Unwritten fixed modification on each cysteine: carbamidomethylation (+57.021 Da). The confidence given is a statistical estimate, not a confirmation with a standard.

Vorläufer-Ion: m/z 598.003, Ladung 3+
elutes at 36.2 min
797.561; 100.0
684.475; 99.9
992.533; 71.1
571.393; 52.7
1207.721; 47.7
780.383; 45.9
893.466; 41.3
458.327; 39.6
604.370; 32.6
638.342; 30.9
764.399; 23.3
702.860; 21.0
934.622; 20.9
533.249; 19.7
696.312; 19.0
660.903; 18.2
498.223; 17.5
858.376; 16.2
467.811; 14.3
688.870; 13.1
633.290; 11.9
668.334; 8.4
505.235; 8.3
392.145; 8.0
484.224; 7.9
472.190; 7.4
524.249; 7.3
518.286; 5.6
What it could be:
* GHNYIGSEHLLLGLLR, 90%
Mods: none
Elemental formula: C81H130N24O22
Explained intensity: 53%
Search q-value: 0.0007
Measured neutral mass: 1790.987 Da
Cleavage: one end was not made by the enzyme
Assignments: 467.811 y8^2+, 472.190 b4, 498.223 b9^2+, 571.393 y5, 604.370 y11^2+, 660.903 y12^2+, 684.475 y6, 797.561 y7, 858.376 b8, 934.622 y8, 1207.721 y11

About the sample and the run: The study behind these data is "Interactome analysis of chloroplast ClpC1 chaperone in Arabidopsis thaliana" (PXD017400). Sampled organism(s): Arabidopsis thaliana. Sample details: material: rosette leaf, StrepTactin affinity eluate. Enzyme: trypsin. What were the spectra measured on? Q Exactive.